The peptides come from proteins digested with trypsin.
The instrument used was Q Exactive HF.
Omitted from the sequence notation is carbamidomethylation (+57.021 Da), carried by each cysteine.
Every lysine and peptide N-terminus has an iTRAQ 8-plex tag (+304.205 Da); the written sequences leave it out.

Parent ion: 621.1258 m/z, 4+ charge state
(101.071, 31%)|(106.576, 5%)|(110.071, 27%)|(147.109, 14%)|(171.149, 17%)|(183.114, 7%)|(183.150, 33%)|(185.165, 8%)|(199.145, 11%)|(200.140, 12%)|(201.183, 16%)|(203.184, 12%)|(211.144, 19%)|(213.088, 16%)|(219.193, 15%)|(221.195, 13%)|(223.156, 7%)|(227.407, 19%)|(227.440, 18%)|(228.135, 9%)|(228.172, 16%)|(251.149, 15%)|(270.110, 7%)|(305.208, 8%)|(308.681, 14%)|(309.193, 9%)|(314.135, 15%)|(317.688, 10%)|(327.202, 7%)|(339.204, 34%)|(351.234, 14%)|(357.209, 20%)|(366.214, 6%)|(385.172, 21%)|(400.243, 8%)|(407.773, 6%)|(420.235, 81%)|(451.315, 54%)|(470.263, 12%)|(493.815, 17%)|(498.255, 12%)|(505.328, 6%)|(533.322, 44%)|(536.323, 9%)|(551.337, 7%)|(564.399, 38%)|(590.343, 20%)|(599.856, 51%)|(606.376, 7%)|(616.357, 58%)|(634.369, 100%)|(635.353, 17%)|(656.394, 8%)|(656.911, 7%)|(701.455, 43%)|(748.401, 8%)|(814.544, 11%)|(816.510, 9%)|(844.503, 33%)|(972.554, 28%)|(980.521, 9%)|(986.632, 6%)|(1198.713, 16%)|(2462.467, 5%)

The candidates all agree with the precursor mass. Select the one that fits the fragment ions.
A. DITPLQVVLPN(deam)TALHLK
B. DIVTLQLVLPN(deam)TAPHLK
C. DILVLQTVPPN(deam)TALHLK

Option A: DITPLQVVLPN(deam)TALHLK.

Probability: 0.99
Ions assigned:
451.315 → y1
564.399 → y2
701.455 → y3
351.234 → y3++
814.544 → y4
407.773 → y4++
986.632 → y6
493.815 → y6++
551.337 → y7++
1198.713 → y8
599.856 → y8++
400.243 → y8+++
656.394 → y9++
420.235 → b1
533.322 → b2
634.369 → b3
844.503 → b5
972.554 → b6
616.357 → b3-H2O
505.328 → a2
606.376 → a3
816.510 → a5
171.149 → VV-CO internal
183.150 → PL-CO internal
199.145 → VV internal
200.140 → QV-CO internal
211.144 → PL internal
213.088 → PN(deam) internal
223.156 → LH-CO internal
228.135 → QV internal
251.149 → LH internal
314.135 → PN(deam)T internal
327.202 → QVV internal
339.204 → PLQ internal
385.172 → PN(deam)TA internal
498.255 → PN(deam)TAL internal
101.071 → immonium Q
110.071 → immonium H